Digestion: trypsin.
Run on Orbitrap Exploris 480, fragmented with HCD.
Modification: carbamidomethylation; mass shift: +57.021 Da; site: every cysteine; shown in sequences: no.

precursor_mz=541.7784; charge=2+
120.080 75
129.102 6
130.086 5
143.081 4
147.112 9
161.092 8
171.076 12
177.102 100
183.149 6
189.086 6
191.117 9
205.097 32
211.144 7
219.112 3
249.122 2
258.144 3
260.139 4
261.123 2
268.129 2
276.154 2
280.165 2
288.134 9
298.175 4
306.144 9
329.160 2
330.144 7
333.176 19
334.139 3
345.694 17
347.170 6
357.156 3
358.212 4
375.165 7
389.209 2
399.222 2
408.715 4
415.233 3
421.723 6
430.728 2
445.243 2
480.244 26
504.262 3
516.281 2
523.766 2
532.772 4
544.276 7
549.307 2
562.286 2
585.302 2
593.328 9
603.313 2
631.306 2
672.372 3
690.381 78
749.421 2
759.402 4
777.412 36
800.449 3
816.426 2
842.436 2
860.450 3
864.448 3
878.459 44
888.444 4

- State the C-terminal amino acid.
  K, that is, lysine.

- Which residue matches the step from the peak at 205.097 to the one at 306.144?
  Peak-to-peak difference 101.047; matches threonine (T), residue mass 101.048.

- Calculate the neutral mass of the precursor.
  The value is 1081.542 Da, the product of (m/z − 1.00728) and 2.

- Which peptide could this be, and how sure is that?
  * GFTSPLFGEK (confidence 99%)

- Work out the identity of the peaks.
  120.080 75 immonium F
129.102 6 y1-H2O
130.086 5 y1-NH3
143.081 4 none
147.112 9 y1
161.092 8 int. TS-CO
171.076 12 int. TS-H2O
177.102 100 a2
183.149 6 int. PL-CO
189.086 6 int. TS
191.117 9 none
205.097 32 b2
211.144 7 int. PL
219.112 3 none
249.122 2 int. FT
258.144 3 y2-H2O
260.139 4 none
261.123 2 none
268.129 2 none
276.154 2 y2
280.165 2 int. SPL-H2O
288.134 9 b3-H2O
298.175 4 int. SPL
306.144 9 b3
329.160 2 none
330.144 7 none
333.176 19 y3
334.139 3 int. FGE
345.694 17 y6^2
347.170 6 none
357.156 3 none
358.212 4 int. PLF
375.165 7 b4-H2O
389.209 2 y7^2
399.222 2 int. TSPL
408.715 4 none
415.233 3 int. PLFG
421.723 6 none
430.728 2 y8-H2O^2
445.243 2 int. SPLF
480.244 26 y4
504.262 3 y9-H2O^2
516.281 2 none
523.766 2 none
532.772 4 precursor-H2O^2
544.276 7 int. PLFGE
549.307 2 none
562.286 2 none
585.302 2 b6-H2O
593.328 9 y5
603.313 2 b6
631.306 2 none
672.372 3 y6-H2O
690.381 78 y6
749.421 2 none
759.402 4 y7-H2O
777.412 36 y7
800.449 3 none
816.426 2 none
842.436 2 none
860.450 3 y8-H2O
864.448 3 none
878.459 44 y8
888.444 4 none

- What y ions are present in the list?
  y1, y2, y3, y4, y5, y6, y7 and y8.

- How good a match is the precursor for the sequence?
  That is an error of -2.0 ppm, since the calculated m/z is 541.7795.

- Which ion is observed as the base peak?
  You are looking at a2 at m/z 177.102, which corresponds to the first 2 residues (GF), charge 1+, minus CO.

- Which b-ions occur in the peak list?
  b2, b3 and b6.